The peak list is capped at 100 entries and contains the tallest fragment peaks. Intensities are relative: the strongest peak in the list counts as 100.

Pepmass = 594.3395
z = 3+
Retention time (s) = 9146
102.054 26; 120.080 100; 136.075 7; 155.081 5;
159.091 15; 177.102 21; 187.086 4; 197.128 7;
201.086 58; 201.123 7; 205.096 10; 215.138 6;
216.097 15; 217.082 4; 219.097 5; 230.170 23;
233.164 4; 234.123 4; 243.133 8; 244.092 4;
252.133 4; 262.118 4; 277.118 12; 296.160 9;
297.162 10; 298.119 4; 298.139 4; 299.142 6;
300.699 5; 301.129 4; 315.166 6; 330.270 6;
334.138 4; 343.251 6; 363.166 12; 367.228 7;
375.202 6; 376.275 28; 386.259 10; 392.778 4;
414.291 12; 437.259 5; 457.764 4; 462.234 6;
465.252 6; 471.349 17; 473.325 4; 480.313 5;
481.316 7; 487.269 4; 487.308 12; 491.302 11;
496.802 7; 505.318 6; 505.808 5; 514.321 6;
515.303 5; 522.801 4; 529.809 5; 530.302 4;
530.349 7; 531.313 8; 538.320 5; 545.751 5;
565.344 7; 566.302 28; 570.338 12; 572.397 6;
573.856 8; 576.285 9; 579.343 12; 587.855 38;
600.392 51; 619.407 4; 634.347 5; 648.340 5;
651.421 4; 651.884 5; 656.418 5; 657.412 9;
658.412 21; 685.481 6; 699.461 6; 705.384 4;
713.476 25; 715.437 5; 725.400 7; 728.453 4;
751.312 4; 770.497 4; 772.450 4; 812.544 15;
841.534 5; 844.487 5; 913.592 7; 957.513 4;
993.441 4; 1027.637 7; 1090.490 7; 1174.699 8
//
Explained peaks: 219.097: y2 +EA, 471.349: b2 +LK[TMT6plex], 600.392: b3 +E, 300.699: b3^2, 713.476: b4 +I, 812.544: b5 +V, 913.592: b6 +T, 1027.637: b7 +N, 514.321: b7^2, 1174.699: b8 +F, 587.855: b8^2, 201.086: y2-H2O, 505.318: b7-H2O^2, 505.808: b7-NH3^2, 579.343: b8-NH3^2, 572.397: a3, 685.481: a4, 315.166: internal-VTN, 334.138: internal-GFE, 363.166: internal-TNF, 375.202: internal-NFL, 462.234: internal-VTNF, 699.461: internal-K[TMT6plex]EIV, 102.054: Imm-E, 120.080: Imm-F, 230.170: whole tag
Interpretation: LK[TMT6plex]EIVTNFLAGFEA
Estimated confidence: 99%
PTMs: a TMT 6/10/11-plex tag on K2
Elemental formula: C81[13C]4H134N17[15N]O23
Calculated monoisotopic mass: 1779.9974 Da
Precursor mass error: -0.4 ppm
Share of listed intensity explained: 47%
Backbone bonds with an ion: 8 of 13
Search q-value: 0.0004
Protein: ATP synthase subunit alpha (ATP5F1A, A0ABI7YD11)
Protein positions: 540-553
Species: Felis catus
Measured neutral mass: 1779.997 Da
Residues the ladder does not order: L1-K2, L9-F12, E13-A14

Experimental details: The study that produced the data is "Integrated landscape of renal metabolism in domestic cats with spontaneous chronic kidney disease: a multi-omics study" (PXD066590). The biological material was derived from Felis catus. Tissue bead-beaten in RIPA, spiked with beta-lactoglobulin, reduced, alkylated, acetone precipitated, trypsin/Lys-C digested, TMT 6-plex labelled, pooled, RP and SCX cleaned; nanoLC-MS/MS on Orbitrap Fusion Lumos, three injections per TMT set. Conditions of this sample: material: kidney cortex. Digestion enzyme: trypsin. MS used: Orbitrap Fusion Lumos.